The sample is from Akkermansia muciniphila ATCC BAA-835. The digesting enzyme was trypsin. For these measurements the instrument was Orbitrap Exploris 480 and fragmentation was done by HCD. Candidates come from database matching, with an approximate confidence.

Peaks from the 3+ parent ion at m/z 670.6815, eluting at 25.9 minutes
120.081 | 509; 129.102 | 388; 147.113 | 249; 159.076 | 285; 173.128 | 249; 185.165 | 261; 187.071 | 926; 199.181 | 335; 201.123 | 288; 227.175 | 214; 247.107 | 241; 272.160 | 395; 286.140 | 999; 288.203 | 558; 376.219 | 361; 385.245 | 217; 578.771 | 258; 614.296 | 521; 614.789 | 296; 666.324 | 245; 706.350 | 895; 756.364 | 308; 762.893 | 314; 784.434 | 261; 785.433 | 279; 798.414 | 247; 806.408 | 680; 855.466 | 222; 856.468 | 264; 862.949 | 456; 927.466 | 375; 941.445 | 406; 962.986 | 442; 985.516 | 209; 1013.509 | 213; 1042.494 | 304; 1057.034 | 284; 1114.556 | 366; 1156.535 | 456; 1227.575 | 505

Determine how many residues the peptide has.
20 amino acid residues.

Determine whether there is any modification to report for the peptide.
No, none to report.

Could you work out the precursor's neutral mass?
Evaluating 3 × (m/z − 1.00728) gives 2009.023 Da.

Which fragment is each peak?
147.113 -> y(1) +K; 376.219 -> y(4) +TGA; 756.364 -> y(7) +HQD; 941.445 -> y(9) +GQ; 1042.494 -> y(10) +T; 1156.535 -> y(11) +N; 578.771 -> y(11)++; 1227.575 -> y(12) +A; 614.296 -> y(12)++; 706.350 -> y(14)++ +AL; 762.893 -> y(15)++ +I; 806.408 -> y(16)++ +S; 862.949 -> y(17)++ +I; 187.071 -> b(2) +GE; 286.140 -> b(3) +V; 129.102 -> y(1)-H2O; 201.123 -> y(2)-NH3; 159.076 -> a(2); 272.160 -> internal-SIA; 385.245 -> internal-ISIA

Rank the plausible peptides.
GEVISIALANTGQHQDTGAK
Conf.: 99%

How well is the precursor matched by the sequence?
Against the calculated m/z of 670.6799, the error is +2.4 ppm.

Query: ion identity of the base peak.
mz=286.140; ion=b(3); description=the first 3 residues (GEV), charge 1+

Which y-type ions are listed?
y1, y4, y7, y9, y10, y11, y12, y14, y15, y16 and y17.

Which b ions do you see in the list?
b2 and b3.